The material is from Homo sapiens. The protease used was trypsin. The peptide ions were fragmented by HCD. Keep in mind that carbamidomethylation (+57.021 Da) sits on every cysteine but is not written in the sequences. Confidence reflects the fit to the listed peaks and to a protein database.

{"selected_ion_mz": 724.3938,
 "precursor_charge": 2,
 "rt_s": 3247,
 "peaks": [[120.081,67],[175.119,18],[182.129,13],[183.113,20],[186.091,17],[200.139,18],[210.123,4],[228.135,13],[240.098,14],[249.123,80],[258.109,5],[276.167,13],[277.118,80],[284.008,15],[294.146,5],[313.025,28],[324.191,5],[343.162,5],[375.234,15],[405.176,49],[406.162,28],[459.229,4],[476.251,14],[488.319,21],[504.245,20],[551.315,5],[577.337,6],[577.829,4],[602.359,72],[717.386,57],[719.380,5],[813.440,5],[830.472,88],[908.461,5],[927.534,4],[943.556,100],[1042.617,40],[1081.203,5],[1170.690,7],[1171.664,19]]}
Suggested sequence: FEQVILDNIVTR picked at isotope +1
Probability: 0.60
Not ruled out: FEQ[Deamidated]VILDNIVTR - 0.30
Protein's organism: Homo sapiens
Fragment assignments for the leading candidate:
y1	175.12
y2	276.17
y3	375.23
y4	488.32
y5	602.36
y6	717.39
y7	830.47
y8	943.56
y9	1042.62
y10	1170.69
b2	277.12
b3	405.18
b4	504.25
y7-NH3	813.44
y10-NH3 2+	577.34
a2	249.12
a4	476.25
QV-CO internal	200.14
QV internal	228.14
EQ-H2O internal	240.10
EQ internal	258.11
LDN internal	343.16
imm F	120.08